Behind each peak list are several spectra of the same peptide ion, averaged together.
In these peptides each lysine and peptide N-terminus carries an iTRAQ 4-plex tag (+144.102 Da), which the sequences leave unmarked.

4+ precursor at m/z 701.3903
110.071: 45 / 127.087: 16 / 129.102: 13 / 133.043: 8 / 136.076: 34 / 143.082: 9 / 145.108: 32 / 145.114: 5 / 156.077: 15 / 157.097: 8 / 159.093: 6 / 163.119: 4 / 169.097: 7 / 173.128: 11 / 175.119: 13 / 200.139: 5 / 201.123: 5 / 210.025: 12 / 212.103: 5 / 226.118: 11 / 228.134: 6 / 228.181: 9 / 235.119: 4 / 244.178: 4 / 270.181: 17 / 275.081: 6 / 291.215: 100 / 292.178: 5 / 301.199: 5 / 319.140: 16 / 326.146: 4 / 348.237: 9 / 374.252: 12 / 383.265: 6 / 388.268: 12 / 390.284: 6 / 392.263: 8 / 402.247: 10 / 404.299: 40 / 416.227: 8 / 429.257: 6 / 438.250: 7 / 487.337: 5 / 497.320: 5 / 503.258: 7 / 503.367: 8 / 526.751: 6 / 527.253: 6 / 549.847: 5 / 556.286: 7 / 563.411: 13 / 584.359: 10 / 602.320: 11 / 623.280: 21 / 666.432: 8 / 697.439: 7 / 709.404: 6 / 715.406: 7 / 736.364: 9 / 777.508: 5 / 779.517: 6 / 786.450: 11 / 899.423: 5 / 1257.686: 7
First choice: VGDSVIAIHGIKEEVSGGTNLM(+15.99)K
How sure: 90%
Competing matches: none
Chemical formula: C113[13C]9H208N31[15N]3O38S
Cleavages seen: 8 of 22
Residues the ladder does not order: V5-I6, I8-L21
Fragment matches:
y1 291.22
imm. H 110.07
whole tag 145.11
y2-CH4SO 374.25
b7 786.45
b3 416.23
b4 503.26
y2 438.25
b6 715.41
y3-CH4SO 487.34
b2 301.20
b1 244.18

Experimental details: The sample was sourced from Plasmodium falciparum. Which fragmentation method? HCD.